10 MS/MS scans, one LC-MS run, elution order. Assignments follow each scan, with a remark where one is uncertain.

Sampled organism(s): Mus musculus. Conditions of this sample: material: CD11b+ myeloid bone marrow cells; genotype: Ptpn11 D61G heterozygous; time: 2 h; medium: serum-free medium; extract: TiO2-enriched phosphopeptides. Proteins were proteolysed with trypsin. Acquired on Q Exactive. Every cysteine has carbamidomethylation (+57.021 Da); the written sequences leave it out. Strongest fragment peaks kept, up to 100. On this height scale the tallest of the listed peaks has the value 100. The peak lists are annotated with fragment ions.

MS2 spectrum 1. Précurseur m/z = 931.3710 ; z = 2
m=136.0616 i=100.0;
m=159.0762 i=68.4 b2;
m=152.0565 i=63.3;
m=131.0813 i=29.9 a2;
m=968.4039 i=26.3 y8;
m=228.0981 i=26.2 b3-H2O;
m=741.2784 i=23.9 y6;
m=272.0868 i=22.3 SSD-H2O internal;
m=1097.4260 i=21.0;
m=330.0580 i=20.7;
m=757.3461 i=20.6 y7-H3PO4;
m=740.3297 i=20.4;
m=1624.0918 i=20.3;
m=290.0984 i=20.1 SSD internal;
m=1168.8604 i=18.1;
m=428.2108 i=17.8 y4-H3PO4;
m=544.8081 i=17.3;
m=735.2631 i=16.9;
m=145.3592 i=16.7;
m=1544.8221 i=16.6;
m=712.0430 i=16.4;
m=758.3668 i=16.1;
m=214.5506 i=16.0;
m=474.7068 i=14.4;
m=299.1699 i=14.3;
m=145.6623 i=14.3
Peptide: SASSDTSEELNSQDS[Phospho]PK (85%)

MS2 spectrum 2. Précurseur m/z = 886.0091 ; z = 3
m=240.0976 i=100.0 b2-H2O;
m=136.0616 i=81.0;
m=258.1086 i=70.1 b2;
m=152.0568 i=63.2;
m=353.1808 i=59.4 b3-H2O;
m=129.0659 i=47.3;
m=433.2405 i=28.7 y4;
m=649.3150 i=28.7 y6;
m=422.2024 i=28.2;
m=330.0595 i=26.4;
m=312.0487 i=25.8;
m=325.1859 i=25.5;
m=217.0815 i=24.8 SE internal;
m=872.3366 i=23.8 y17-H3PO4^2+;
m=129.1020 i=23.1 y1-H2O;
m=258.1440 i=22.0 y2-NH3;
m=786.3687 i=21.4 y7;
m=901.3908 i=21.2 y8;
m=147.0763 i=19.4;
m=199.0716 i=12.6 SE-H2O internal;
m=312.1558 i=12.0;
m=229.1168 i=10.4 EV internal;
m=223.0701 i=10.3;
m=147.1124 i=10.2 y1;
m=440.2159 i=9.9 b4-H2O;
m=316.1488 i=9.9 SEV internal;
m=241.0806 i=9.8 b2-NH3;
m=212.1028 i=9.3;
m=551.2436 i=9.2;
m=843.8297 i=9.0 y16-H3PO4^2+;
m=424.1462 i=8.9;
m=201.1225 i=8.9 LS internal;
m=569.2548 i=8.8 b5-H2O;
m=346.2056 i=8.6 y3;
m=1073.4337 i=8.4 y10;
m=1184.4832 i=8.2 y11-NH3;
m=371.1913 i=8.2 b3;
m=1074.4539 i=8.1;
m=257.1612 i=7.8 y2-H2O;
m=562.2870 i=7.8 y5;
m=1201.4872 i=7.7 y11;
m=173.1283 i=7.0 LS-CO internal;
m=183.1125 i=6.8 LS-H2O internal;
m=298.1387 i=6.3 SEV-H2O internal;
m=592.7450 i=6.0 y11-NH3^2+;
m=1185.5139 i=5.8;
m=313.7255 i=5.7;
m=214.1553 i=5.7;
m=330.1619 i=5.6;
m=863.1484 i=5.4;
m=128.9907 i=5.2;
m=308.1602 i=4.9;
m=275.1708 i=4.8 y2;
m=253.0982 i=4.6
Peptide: EQLSEVEGS[Phospho]GEDDQGDDHSESAQK (99%)

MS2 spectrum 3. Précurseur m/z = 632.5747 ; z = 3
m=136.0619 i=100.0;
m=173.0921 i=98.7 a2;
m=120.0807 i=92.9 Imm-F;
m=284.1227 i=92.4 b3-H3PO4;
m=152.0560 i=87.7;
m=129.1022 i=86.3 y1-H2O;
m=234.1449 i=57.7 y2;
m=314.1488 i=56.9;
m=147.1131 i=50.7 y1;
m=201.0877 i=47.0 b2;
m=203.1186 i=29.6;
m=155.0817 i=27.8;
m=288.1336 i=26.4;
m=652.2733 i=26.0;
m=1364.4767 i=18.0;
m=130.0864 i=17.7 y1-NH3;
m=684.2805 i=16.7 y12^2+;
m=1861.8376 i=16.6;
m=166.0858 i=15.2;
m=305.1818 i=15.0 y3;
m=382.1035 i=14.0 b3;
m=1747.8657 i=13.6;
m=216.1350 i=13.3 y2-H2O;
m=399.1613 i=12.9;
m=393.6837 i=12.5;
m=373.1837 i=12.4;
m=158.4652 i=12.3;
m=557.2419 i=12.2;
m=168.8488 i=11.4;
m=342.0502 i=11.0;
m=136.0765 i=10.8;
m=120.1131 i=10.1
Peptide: AET[Phospho]FGGFDCHQM[Oxidation]NASK (90%)

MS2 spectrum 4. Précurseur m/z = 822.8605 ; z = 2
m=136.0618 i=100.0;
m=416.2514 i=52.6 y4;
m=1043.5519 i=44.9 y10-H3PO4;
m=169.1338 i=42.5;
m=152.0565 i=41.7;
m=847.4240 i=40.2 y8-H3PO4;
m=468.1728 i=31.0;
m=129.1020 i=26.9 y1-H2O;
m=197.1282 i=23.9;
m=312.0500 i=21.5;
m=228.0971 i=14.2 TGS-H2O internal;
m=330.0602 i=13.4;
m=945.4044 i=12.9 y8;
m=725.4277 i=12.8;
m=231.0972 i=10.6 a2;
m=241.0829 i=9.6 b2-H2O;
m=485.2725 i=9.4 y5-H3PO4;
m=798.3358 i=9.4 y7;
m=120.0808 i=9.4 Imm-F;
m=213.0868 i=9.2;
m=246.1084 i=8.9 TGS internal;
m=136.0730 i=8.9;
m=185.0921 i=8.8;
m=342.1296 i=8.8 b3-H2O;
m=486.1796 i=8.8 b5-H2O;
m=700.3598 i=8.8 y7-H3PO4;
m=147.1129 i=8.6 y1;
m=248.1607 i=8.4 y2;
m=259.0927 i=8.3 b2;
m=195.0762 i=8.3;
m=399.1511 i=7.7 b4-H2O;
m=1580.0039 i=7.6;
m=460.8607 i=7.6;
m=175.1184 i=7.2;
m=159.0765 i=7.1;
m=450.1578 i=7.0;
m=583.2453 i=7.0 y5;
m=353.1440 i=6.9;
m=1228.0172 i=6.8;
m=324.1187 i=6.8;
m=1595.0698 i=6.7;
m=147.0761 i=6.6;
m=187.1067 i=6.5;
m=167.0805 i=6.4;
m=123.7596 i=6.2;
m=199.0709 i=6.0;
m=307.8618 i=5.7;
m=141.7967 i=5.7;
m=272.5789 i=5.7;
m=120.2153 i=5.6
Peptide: EETGSPVFSQS[Phospho]PATK (98%)

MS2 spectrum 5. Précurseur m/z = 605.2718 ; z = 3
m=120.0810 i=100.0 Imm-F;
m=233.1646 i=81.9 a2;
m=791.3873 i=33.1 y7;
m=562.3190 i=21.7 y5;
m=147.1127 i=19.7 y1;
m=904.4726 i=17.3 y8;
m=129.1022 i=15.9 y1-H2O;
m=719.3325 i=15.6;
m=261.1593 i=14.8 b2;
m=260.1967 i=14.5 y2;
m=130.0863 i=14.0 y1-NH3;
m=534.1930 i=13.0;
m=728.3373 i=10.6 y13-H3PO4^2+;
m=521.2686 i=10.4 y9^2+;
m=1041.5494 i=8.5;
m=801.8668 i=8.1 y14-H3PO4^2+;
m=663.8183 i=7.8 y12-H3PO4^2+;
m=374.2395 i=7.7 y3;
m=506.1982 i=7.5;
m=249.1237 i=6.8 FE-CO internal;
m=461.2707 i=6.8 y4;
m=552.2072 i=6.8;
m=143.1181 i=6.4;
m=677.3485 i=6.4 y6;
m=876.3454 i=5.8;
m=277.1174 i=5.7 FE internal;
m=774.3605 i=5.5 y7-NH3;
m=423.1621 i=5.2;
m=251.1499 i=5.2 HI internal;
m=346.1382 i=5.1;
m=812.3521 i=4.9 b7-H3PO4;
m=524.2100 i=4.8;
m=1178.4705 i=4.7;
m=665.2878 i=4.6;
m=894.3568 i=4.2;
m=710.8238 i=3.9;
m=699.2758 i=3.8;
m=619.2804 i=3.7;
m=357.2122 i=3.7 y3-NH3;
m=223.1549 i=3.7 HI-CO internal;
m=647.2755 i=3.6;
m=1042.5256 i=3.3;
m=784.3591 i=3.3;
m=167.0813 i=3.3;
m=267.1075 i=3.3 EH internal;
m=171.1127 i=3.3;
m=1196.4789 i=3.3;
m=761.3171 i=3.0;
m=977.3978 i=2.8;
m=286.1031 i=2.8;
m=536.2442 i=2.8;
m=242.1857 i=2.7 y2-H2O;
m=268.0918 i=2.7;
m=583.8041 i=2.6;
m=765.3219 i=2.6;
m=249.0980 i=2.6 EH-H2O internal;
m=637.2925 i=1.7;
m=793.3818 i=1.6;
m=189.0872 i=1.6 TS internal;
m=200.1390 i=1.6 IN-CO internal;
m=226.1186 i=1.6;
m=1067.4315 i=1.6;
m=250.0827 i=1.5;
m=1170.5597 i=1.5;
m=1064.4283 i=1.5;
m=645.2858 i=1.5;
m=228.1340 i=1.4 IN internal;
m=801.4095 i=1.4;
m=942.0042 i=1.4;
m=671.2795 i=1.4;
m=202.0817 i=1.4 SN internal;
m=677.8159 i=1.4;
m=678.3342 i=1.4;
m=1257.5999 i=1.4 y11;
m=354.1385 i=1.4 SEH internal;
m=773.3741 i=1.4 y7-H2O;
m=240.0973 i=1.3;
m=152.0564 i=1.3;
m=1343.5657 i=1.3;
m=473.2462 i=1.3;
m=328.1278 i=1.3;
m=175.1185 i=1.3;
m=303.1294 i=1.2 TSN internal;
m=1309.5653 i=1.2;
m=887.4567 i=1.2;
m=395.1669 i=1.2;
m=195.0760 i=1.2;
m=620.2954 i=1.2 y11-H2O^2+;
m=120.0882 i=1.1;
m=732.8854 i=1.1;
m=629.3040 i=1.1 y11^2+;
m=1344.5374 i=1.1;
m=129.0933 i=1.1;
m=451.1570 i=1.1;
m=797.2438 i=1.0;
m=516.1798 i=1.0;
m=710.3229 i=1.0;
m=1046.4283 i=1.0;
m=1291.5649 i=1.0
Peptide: LFES[Phospho]SEHINDTSNLK (80%); else LFESS[Phospho]EHINDTSNLK (15%)
These differ only in where the modification sits.

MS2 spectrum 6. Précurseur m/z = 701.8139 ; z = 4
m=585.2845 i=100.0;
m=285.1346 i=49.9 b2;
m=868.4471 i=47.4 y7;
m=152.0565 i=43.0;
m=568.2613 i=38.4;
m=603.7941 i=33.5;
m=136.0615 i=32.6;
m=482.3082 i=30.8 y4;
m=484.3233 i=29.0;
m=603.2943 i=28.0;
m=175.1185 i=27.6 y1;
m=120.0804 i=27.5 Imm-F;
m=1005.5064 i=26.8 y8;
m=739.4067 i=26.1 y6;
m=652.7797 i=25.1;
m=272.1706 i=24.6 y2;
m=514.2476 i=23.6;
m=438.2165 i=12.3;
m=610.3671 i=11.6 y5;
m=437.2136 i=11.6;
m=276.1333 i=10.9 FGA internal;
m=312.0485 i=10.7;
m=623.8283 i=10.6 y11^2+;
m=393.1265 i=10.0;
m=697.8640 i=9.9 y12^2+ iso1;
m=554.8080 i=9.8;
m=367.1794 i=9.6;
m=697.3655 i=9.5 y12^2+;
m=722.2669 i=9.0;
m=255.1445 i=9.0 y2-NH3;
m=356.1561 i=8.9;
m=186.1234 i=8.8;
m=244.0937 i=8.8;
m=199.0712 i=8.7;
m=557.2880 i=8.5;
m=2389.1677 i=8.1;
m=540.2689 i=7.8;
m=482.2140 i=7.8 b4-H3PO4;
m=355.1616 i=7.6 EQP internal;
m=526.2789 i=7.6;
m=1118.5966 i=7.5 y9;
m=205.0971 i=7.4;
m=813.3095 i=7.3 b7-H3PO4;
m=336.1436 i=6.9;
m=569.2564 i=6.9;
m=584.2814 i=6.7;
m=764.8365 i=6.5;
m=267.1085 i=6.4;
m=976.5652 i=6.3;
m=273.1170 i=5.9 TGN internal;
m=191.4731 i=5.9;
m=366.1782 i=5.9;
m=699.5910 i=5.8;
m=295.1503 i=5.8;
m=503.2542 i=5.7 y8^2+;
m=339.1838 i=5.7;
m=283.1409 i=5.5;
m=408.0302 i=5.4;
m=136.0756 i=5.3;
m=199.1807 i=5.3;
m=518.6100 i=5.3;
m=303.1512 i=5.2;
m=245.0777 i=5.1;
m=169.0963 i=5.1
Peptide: HFS[Phospho]QSEDTGNEVFGALHEEQPLPR (45%); else HFSQS[Phospho]EDTGNEVFGALHEEQPLPR (45%); else HFSQSEDT[Phospho]GNEVFGALHEEQPLPR (10%)
These differ only in where the modification sits.

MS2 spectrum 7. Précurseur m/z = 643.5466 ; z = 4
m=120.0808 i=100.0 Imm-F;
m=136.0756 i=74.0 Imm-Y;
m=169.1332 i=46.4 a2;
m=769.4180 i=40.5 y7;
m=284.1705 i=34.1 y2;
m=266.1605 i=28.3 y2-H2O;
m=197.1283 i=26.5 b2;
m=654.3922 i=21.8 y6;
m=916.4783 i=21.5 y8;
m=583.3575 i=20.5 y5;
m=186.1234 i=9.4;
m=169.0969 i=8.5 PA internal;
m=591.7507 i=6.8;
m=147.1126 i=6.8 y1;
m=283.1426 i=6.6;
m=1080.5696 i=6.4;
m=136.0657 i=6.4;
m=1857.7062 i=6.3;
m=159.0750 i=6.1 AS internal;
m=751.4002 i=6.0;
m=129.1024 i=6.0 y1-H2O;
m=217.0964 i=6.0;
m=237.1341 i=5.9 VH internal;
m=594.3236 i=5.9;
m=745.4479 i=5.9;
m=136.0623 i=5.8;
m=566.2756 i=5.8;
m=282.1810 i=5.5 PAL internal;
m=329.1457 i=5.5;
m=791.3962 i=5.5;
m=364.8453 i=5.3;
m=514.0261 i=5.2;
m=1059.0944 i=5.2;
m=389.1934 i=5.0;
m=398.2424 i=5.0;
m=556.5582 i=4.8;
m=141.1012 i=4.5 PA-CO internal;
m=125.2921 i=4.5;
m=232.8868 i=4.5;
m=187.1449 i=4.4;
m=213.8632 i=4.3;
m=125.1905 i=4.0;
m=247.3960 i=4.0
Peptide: VPPTDS[Phospho]RPNS[Phospho]PALYFDASLVHK (55%); else VPPT[Phospho]DSRPNS[Phospho]PALYFDASLVHK (25%)
These differ only in where the modification sits.

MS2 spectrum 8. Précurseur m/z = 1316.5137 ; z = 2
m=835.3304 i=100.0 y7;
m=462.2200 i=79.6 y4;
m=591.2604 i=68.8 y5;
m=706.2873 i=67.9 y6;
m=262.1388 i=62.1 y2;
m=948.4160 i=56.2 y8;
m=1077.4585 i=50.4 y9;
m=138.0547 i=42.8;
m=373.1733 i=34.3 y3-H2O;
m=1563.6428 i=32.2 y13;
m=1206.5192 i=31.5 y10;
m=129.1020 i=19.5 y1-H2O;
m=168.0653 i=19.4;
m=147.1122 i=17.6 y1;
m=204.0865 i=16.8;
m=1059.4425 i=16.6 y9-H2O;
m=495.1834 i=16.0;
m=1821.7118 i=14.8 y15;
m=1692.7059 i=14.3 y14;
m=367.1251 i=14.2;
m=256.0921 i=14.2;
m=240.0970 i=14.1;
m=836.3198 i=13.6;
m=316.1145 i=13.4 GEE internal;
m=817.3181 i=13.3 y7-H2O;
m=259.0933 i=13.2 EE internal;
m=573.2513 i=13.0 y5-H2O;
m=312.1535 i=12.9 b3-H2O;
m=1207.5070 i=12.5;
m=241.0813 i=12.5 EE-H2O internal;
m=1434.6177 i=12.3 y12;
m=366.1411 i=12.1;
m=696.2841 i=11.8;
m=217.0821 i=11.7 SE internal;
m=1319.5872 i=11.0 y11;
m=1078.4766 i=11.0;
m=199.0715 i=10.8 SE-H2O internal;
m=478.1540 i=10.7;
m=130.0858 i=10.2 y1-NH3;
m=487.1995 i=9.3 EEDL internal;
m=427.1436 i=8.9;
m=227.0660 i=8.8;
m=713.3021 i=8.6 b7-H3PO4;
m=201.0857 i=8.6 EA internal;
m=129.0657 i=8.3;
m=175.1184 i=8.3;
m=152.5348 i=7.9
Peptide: LSEQS[Phospho]GEEEEDLEEIEDEAEDK (65%); else LS[Phospho]EQSGEEEEDLEEIEDEAEDK (35%)
These differ only in where the modification sits.

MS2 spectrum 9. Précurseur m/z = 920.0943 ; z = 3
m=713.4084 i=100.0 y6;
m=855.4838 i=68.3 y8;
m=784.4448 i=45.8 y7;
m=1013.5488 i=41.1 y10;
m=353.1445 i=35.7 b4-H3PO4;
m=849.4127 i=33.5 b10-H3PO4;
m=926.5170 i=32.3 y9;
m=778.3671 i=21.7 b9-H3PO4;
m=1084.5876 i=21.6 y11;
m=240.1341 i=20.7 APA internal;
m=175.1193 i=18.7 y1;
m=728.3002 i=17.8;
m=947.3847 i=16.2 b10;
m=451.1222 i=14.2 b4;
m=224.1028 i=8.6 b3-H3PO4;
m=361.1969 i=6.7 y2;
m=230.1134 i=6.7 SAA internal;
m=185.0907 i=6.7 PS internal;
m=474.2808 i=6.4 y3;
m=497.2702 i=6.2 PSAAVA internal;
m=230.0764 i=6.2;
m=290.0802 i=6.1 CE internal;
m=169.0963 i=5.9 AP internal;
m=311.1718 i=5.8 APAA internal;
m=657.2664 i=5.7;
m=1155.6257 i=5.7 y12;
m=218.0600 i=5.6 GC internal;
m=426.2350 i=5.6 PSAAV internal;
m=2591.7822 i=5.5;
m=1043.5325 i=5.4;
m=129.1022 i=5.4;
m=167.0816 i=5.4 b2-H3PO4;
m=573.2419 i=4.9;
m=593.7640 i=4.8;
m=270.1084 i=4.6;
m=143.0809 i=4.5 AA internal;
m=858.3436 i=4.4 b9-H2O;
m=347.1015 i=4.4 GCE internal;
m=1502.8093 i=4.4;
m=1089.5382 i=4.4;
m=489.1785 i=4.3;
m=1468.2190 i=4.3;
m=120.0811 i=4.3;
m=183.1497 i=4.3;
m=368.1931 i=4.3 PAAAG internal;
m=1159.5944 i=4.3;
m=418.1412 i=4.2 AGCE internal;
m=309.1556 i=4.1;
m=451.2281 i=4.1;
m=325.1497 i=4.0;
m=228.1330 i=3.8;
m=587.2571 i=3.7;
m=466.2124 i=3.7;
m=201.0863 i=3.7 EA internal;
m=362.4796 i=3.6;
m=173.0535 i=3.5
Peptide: S[Phospho]PGEPSAAVAPAAAGCEAASAAAPAALWR (99%)

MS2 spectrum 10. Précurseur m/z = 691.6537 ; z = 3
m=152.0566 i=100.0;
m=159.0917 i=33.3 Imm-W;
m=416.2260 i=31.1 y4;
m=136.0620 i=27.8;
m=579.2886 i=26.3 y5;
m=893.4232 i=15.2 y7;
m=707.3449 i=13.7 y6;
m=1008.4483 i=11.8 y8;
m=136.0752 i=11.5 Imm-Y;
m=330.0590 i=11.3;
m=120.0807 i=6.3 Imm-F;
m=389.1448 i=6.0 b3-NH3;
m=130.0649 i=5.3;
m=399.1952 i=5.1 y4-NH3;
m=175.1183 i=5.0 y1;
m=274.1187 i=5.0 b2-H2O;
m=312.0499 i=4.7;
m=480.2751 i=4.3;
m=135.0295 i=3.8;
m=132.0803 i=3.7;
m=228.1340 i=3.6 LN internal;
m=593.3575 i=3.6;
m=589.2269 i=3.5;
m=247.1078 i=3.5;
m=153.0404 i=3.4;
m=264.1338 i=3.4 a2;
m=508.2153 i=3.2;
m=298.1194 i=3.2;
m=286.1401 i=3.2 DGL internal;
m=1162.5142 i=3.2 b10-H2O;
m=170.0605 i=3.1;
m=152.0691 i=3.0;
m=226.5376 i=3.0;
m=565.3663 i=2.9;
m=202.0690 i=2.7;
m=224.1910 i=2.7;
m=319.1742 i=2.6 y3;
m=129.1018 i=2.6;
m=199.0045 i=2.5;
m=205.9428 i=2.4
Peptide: QYNFDGLNLDWQYPGSR (90%)